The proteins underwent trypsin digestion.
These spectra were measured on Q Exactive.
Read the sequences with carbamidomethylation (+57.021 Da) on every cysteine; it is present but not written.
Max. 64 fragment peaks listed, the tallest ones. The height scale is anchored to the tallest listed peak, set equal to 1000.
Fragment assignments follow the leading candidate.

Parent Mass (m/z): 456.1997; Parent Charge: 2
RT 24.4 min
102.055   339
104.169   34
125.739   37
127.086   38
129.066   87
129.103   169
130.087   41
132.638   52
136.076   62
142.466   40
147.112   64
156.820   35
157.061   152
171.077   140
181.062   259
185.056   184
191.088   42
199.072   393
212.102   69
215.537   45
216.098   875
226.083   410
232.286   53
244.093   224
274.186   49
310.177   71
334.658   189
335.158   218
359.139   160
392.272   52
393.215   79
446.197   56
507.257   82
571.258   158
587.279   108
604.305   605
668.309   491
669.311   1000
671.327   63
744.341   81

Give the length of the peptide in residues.
7 residues.

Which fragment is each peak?
y1 at 147.112, y2 at 310.177, y4 at 571.258, y5 at 668.309, y5(2+) at 334.658, b2 at 244.093, y1-H2O at 129.103, y1-NH3 at 130.087, y3-CH4SO at 393.215, y4-CH4SO at 507.257, b2-H2O at 226.083, a2 at 216.098, int(PNM[+15.9949]) at 359.139, immonium E at 102.055, immonium Y at 136.076

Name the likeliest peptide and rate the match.
NEPNM[+15.9949]YK (probable, 95%)